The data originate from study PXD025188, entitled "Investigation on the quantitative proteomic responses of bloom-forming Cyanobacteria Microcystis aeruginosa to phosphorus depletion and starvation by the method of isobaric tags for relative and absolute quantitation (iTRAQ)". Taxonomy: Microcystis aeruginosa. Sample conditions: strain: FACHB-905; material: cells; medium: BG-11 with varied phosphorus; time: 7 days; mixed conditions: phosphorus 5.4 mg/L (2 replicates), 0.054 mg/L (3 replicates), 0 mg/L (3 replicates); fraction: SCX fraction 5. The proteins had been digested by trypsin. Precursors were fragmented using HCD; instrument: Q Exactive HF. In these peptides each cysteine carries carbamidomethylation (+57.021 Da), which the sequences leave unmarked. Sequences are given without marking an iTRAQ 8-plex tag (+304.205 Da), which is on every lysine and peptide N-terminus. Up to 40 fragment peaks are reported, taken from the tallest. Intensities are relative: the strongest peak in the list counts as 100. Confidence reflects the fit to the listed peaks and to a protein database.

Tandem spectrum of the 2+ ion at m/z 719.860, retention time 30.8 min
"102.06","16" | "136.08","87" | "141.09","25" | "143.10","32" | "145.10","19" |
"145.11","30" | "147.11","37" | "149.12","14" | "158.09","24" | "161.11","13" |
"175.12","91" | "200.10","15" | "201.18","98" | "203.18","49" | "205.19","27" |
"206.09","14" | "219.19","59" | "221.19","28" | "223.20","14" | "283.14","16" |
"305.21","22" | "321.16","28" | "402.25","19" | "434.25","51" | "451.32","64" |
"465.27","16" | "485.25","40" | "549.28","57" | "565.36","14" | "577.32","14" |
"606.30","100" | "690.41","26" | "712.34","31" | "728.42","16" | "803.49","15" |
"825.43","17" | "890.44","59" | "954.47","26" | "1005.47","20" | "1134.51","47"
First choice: EDYLEFYR, 99%
Modified residues: only the fixed ones; Intensity explained: 41%; Bonds covered: 6 of 7; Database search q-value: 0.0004; Species: Microcystis aeruginosa; Measured neutral mass: 1437.705 Da
Annotation: 175.12 -> y1 | 485.25 -> y3 | 890.44 -> y6 | 1005.47 -> y7 | 434.25 -> b1 | 549.28 -> b2 | 712.34 -> b3 | 825.43 -> b4 | 954.47 -> b5 | 158.09 -> y1-NH3 | 321.16 -> y2-NH3 | 102.06 -> Imm-E | 136.08 -> Imm-Y | 305.21 -> tag ion